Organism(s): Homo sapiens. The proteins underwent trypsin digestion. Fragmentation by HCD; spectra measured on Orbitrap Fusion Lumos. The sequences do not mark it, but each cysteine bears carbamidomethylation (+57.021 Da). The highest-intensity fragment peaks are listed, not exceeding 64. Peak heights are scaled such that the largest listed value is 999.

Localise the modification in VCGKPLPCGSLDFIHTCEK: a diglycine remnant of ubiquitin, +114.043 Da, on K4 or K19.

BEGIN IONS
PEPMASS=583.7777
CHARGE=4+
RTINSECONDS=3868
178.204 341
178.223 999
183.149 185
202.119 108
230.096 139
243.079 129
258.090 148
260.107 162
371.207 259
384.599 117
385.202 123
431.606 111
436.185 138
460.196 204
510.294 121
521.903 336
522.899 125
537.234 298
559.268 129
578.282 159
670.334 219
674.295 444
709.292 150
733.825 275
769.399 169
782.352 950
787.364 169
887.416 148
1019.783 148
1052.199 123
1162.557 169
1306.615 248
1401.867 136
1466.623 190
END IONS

The modification must be on K4, not on K19, to fit y13+++ at 521.903, y5 at 674.295 and y13++ at 782.352. The modification resides on K4; written in full, VCGK[GG]PLPCGSLDFIHTCEK.

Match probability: 99%
Fragment assignments:
* 230.096 = internal PC-CO
* 258.090 = internal PC
* 260.107 = b2
* 385.202 = b6++
* 436.185 = y3
* 460.196 = internal CGK[GG]
* 521.903 = y13+++
* 537.234 = y4
* 559.268 = b4
* 674.295 = y5
* 733.825 = y12++
* 769.399 = b6
* 782.352 = y13++
* 787.364 = y6
* 887.416 = y15++
* 1162.557 = y9
* 1306.615 = y11
* 1466.623 = y12